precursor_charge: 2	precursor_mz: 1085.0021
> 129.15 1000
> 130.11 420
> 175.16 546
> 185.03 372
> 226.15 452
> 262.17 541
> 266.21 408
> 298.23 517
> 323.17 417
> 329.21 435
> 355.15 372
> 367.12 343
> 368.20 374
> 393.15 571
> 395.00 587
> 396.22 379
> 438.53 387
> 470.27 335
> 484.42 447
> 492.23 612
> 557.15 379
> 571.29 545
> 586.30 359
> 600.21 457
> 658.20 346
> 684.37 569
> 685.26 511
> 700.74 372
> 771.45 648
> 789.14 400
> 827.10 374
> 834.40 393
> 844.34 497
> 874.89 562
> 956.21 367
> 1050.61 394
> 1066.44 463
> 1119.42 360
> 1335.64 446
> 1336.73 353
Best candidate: GTFDGDKLGDLKEEGDVMDK (confidence 90%)
Chemical formula: C91H145N23O36S
Mass error: -2.2 ppm
Intensity explained: 31%
Taxon: Homo sapiens
Observed mass: 2167.990 Da
Order not fixed by the main ion series: G1-D4, G5-D6, K7-L8, G9-L11, K12-D16, D19-K20
Identified fragments: {"y_1-H2O": 129.15, "y_2": 262.17, "y_3": 393.15, "y_4": 492.23, "y_14^2": 789.14, "b_8": 834.40, "y_16^2": 874.89, "y_9": 1050.61, "b_11": 1119.42, "y_12": 1335.64, "y_12 13C": 1336.73}

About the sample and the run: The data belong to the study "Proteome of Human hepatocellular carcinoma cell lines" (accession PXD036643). Taxonomy: Homo sapiens. Peptides were generated by digestion with trypsin. Instrument and fragmentation method: Q Exactive HF, HCD. Fragment tolerance: 0.5 m/z.